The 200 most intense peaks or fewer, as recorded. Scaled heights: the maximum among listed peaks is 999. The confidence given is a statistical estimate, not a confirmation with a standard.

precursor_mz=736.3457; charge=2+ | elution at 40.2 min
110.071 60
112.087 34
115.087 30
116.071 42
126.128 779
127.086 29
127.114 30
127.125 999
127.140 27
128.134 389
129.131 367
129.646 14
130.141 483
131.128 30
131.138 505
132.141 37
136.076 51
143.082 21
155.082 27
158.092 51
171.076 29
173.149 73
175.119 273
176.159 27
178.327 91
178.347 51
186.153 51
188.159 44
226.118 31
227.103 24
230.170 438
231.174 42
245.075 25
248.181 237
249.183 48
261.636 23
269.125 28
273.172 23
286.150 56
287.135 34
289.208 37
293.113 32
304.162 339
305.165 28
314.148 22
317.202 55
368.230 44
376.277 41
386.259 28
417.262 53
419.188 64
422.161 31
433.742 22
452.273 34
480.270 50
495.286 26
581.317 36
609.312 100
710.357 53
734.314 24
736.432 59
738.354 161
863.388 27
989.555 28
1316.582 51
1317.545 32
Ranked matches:
- [TMT6plex]-SYEEISDDER, secure, 99%
Mods: a TMT 6/10/11-plex tag on the N-terminus | Calculated monoisotopic mass: 1470.6677 Da | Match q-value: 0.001 | Protein match: Myomesin-2 (MYOM2, P54296)
Explained peaks:
175.119: y_1
304.162: y_2
419.188: y_3
863.388: y_7
317.202: b_1
480.270: b_2
609.312: b_3
738.354: b_4
158.092: y_1-NH3
286.150: y_2-H2O
287.135: y_2-NH3
289.208: a_1
452.273: a_2
581.317: a_3
710.357: a_4
245.075: int. DE
293.113: int. YE
112.087: imm R-NH3
136.076: imm Y
230.170: cleaved tag
126.128: reporter ion
127.125: reporter ion
128.134: reporter ion
129.131: reporter ion
130.141: reporter ion
131.138: reporter ion
132.141: reporter ion isotope
231.174: cleaved tag isotope
305.165: y_2 isotope

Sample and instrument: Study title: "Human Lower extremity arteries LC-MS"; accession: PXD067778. organism=Homo sapiens. The sample: material: lower extremity artery. Enzymatic digestion was performed using trypsin. Measured on TripleTOF 5600 (HCD).